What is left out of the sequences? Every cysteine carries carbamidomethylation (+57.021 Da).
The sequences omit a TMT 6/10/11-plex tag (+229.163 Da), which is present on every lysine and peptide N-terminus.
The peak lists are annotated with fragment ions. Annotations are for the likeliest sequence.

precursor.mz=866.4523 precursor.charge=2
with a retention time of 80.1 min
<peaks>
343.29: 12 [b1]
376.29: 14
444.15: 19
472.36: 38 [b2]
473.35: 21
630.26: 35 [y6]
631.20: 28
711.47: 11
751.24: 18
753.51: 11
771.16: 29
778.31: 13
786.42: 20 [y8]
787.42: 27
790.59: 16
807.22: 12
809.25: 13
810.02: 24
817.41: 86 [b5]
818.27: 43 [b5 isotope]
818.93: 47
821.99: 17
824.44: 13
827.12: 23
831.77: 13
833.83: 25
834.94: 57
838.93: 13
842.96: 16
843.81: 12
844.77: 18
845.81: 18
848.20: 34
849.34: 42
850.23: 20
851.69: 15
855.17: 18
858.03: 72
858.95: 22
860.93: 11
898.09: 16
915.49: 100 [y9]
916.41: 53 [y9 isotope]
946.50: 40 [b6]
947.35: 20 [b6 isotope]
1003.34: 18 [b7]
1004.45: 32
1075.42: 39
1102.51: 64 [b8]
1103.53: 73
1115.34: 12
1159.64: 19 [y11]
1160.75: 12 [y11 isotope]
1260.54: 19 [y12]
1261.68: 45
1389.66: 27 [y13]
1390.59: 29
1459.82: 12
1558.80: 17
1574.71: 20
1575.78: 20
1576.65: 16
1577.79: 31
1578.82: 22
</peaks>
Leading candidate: LETEDEGVPSTAVR (0.99)
Formula: C70[13C]4H123N18[15N]O28; Calculated mass: 1730.8889 Da; Mass error: +0.6 ppm; Share of listed intensity explained: 35%; Protein match: cyclin-dependent kinase (PAPYR_4366, A0ABQ8UK80); Taxon: Paratrimastix pyriformis; Precursor neutral mass: 1730.890 Da; Order not fixed by the main ion series: E4-D5, P9-R14

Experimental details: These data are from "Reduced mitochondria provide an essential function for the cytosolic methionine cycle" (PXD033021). Source organism: Paratrimastix pyriformis. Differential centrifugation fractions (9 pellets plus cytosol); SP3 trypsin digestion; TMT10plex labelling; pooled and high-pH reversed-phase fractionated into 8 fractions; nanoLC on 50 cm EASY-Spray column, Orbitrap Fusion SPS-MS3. Sample details: material: cells; tmt channels: differential centrifugation subcellular fractions (LOPIT). Proteins were subjected to digestion with trypsin. The measurements used Orbitrap Fusion as the mass spectrometer and CID for fragmentation. Fragment m/z values are accurate only to about 0.5.